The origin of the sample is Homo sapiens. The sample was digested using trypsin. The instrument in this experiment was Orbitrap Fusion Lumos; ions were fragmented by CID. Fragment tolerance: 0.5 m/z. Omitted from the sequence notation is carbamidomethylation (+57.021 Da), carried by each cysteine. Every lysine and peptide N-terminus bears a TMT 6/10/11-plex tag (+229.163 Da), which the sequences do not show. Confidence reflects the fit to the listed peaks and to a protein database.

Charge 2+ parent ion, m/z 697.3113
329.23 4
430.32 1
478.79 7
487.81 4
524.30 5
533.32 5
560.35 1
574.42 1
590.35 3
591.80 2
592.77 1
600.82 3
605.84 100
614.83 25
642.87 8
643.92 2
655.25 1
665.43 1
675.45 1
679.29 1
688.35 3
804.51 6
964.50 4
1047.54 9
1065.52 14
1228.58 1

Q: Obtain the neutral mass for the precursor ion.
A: Neutral mass = 2 × (m/z − 1.00728) = 1392.608 Da.

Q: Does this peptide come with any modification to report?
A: Nope.

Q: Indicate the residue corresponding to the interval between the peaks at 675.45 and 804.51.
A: The gap comes to 129.06. The residue that fits is glutamate (E), residue mass 129.04.

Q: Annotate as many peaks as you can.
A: 329.23 y2, 430.32 y3, 590.35 y4, 574.42 b3, 675.45 b4, 804.51 b5, 964.50 b6, 1065.52 b7, 1228.58 b8, 1047.54 b7-18, 688.35 precursor-18^2+

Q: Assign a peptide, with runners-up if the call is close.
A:
1. SQETECTYF, probability 0.99

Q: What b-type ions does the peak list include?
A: b3, b4, b5, b6, b7 and b8.

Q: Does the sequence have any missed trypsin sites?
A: The peptide contains none.